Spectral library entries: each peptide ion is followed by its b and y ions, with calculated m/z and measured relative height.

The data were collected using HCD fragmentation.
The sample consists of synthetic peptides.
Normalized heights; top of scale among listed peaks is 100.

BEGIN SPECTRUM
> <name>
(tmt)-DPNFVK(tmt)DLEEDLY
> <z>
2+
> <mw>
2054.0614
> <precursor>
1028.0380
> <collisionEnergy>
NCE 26
937.5010,47 <b12^2+> / 880.9590,86 <b11^2+> / 855.9431,5 <y12^2+> / 823.4455,19 <b10^2+> / 802.4297,4 <b5> / 781.3615,2 <y6> / 758.9242,18 <b9^2+> / 703.3613,3 <b4> / 694.4030,9 <b8^2+> / 637.8609,64 <b7^2+> /
580.3474,13 <b6^2+> / 556.2928,3 <b3> / 345.1971,100 <b1>
END SPECTRUM

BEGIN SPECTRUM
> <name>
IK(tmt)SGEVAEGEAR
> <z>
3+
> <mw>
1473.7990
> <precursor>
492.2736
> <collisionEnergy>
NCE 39
1004.4644,3 <y10> / 917.4323,4 <y9> / 914.5508,1 <b7> / 860.4108,6 <y8> / 843.5137,3 <b6> / 744.4453,40 <b5> / 731.3682,30 <y7> / 681.3647,14 <y11^2+> / 632.2998,100 <y6> / 615.4027,13 <b4> /
561.2627,52 <y5> / 558.3813,6 <b3> / 471.3492,32 <b2> / 432.2201,53 <y4> / 422.2605,1 <b6^2+> / 375.1987,3 <y3> / 372.7263,5 <b5^2+> / 316.6536,1 <y6^2+> / 279.6943,1 <b3^2+> / 246.1561,43 <y2> /
236.1783,2 <b2^2+> / 175.1190,21 <y1>
END SPECTRUM

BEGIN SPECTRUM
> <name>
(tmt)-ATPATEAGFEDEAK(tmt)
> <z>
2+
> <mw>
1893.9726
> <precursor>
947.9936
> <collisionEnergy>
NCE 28
1519.7114,3 <b13> / 1493.7322,38 <y12> / 1448.6743,8 <b12> / 1325.6422,7 <y10> / 1319.6317,20 <b11> / 1224.5946,8 <y9> / 1204.6047,7 <b10> / 1095.5520,21 <y8> / 1075.5621,4 <b9> / 1024.5149,19 <y7> /
967.4934,6 <y6> / 928.4937,5 <b8> / 871.4723,17 <b7> / 820.4250,10 <y5> / 800.4351,21 <b6> / 797.8936,10 <y13^2+> / 747.3697,14 <y12^2+> / 691.3824,14 <y4> / 671.3926,11 <b5> / 576.3555,55 <y3> /
570.3448,12 <b4> / 447.3128,30 <y2> / 402.2550,100 <b2> / 376.2757,25 <y1> / 301.2073,38 <b1>
END SPECTRUM

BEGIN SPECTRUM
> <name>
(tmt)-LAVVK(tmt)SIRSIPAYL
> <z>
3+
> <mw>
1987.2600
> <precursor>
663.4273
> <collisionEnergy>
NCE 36
1376.8463,3 <y10> / 1019.5884,8 <y9> / 932.5564,4 <y8> / 929.0900,18 <b13^2+> / 847.5583,90 <b12^2+> / 823.5137,38 <y13^2+> / 819.4723,6 <y7> / 812.0397,21 <b11^2+> / 787.9952,14 <y12^2+> / 763.5134,42 <b10^2+> /
738.4610,11 <y11^2+> / 706.9713,27 <b9^2+> / 688.9268,11 <y10^2+> / 612.4282,11 <b4> / 585.4047,21 <b7^2+> / 576.3392,3 <y5> / 528.8627,20 <b6^2+> / 513.3598,25 <b3> / 485.3467,30 <b5^2+> / 463.2551,65 <y4> /
414.2914,34 <b2> / 366.2024,4 <y3> / 343.2543,55 <b1> / 295.1652,100 <y2> / 132.1019,35 <y1>
END SPECTRUM

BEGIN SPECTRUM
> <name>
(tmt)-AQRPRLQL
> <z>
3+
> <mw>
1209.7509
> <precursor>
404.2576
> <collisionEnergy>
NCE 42
682.4198,22 <b4> / 626.3984,53 <y5> / 585.3670,11 <b3> / 529.3456,6 <y4> / 476.3061,64 <b6^2+> / 455.7827,6 <y7^2+> / 429.2659,56 <b2> / 419.7641,14 <b5^2+> / 341.7135,36 <b4^2+> / 301.2073,78 <b1> /
293.1871,100 <b3^2+> / 260.1605,8 <y2> / 132.1019,67 <y1>
END SPECTRUM

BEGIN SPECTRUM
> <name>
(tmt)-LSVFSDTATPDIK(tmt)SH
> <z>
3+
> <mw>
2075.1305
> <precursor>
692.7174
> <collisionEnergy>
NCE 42
1097.6152,2 <y8> / 1050.5669,4 <b8> / 1026.5781,2 <y7> / 979.5298,12 <b7> / 925.5305,28 <y6> / 878.4821,65 <b6> / 828.4777,12 <y5> / 763.4551,18 <b5> / 713.4507,19 <y4> / 676.4232,55 <b4> /
600.3667,25 <y3> / 529.3547,100 <b3> / 463.2689,14 <y6^2+> / 430.2863,53 <b2> / 414.7425,5 <y5^2+> / 357.2290,8 <y4^2+> / 343.2543,29 <b1> / 300.6870,3 <y3^2+> / 243.1088,18 <y2> / 156.0768,95 <y1>
END SPECTRUM

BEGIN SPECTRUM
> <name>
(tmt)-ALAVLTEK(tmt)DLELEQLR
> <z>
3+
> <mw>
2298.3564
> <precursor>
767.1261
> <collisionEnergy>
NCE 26
1063.1296,15 <b15^2+> / 1015.5419,3 <y8> / 1006.5876,12 <b14^2+> / 1000.0854,17 <y15^2+> / 943.5435,18 <y14^2+> / 942.5583,29 <b13^2+> / 927.5712,7 <b7> / 908.0249,9 <y13^2+> / 900.5149,28 <y7> / 878.0370,10 <b12^2+> /
858.4907,14 <y12^2+> / 821.4950,41 <b11^2+> / 801.9487,12 <y11^2+> / 798.5287,2 <b6> / 756.9737,12 <b10^2+> / 751.4248,7 <y10^2+> / 700.4317,100 <b9^2+> / 697.4810,9 <b5> / 686.9035,35 <y9^2+> / 658.3882,21 <y5> /
642.9182,18 <b8^2+> / 584.3969,9 <b4> / 545.3042,3 <y4> / 485.3285,8 <b3> / 416.2616,26 <y3> / 414.2914,13 <b2> / 301.2073,16 <b1> / 288.2030,2 <y2> / 175.1190,26 <y1>
END SPECTRUM

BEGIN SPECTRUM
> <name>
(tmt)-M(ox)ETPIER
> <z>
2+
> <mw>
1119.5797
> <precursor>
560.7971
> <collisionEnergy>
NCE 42
817.4327,2 <b5> / 744.3887,15 <y6> / 615.3461,22 <y5> / 607.2959,9 <b3> / 514.2984,39 <y4> / 506.2482,4 <b2> / 377.2056,4 <b1> / 304.1616,7 <y2> / 175.1190,100 <y1>
END SPECTRUM

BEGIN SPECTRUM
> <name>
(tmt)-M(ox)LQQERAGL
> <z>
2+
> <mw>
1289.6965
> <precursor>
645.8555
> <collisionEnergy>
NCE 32
914.5054,71 <y8> / 875.4494,26 <b5> / 801.4213,39 <y7> / 746.4068,28 <b4> / 673.3628,32 <y6> / 618.3483,43 <b3> / 580.3082,26 <b8^2+> / 551.7975,22 <b7^2+> / 545.3042,22 <y5> / 516.2789,83 <b6^2+> /
490.2897,33 <b2> / 416.2616,100 <y4> / 377.2056,67 <b1> / 260.1605,25 <y3> / 189.1234,50 <y2> / 132.1019,24 <y1>
END SPECTRUM